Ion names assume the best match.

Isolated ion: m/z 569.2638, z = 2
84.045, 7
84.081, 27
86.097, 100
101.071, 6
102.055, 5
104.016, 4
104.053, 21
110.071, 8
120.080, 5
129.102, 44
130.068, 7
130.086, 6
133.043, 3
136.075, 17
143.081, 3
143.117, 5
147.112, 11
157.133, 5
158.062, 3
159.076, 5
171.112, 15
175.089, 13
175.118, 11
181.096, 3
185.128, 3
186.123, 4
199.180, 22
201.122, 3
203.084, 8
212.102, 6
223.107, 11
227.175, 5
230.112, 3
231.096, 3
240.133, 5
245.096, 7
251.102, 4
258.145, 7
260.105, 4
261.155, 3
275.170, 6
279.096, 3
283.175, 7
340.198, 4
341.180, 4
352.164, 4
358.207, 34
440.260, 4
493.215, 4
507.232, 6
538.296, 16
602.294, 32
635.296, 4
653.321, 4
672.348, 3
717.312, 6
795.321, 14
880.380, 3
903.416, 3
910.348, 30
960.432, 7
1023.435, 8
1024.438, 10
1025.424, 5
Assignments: 86.097 [immonium L/I], 129.102 [y1-H2O], 358.207 [y3], 602.294 [y5], 84.081 [immonium K-NH3], 104.053 [immonium M], 136.075 [immonium Y], 538.296 [y5-CH4SO], 171.112 [b2], 223.107 [int SY-CO], 147.112 [y1], 1024.438 [y9], 245.096 [int PM[+15.9949]], 258.145 [b3], 960.432 [y9-CH4SO], 130.086 [y1-NH3], 212.102 [int PN], 240.133 [b3-H2O], 143.117 [a2], 653.321 [y6-CH4SO], 341.180 [y3-NH3], 251.102 [int SY], 340.198 [y3-H2O], 261.155 [y2], 279.096 [int YD], 903.416 [y8-CH4SO], 880.380 [y7]
Shortlist:
1) LGSYDPM[+15.9949]PNK | confident
Modified residues: oxidation on M7; Formula: C49H76N12O17S; Monoisotopic mass: 1136.5172 Da; Explained intensity: 63%; Cleavages seen: 7 of 9; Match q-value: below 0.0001; Measured neutral mass: 1136.513 Da

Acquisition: Organism(s): Mytilus edulis. Conditions of this sample: material: digestive gland mitochondria; extract: phosphoprotein enrichment; treatment: hypoxia-reoxygenation (10 min anoxia, 15 min reoxygenation). The protein sample was treated with trypsin for digestion. The measurements were made on Q Exactive.